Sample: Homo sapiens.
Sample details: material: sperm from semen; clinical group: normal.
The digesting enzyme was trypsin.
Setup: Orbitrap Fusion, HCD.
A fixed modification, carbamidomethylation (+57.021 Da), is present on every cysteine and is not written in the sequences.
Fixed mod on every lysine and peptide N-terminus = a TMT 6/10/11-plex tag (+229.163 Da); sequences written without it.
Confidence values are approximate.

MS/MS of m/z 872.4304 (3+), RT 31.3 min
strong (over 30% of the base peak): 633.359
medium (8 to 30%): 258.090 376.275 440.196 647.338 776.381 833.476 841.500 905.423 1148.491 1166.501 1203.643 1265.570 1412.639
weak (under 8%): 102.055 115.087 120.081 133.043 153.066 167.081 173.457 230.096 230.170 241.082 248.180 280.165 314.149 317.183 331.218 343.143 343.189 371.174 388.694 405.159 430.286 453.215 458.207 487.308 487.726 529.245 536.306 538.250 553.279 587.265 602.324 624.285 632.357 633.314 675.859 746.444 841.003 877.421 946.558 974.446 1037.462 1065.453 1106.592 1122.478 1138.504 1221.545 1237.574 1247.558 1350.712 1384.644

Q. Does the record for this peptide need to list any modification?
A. The answer is no.

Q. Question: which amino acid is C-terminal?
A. It is lysine (K).

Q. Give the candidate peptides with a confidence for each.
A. TVGCEECTVFPCLSIPCK [99%]

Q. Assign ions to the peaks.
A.
376.275	y1
536.306	y2
633.359	y3
317.183	y3 2+
746.444	y4
833.476	y5
946.558	y6
1106.592	y7
1203.643	y8
602.324	y8 2+
1350.712	y9
675.859	y9 2+
331.218	b1
430.286	b2
487.308	b3
647.338	b4
776.381	b5
905.423	b6
1065.453	b7
1166.501	b8
1265.570	b9
1412.639	b10
1148.491	b8-H2O
1247.558	b9-H2O
1037.462	a7
1138.504	a8
1237.574	a9
1384.644	a10
230.096	int. PC-CO
258.090	int. PC
371.174	int. PCL
405.159	int. FPC
458.207	int. PCLS
102.055	imm. E
120.081	imm. F
133.043	imm. C(cam)
230.170	whole tag

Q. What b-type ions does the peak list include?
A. b1, b2, b3, b4, b5, b6, b7, b8, b9 and b10.

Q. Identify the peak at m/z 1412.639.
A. That's b10 at m/z 1412.639, in other words the first 10 residues (TVGCEECTVF), charge 1+.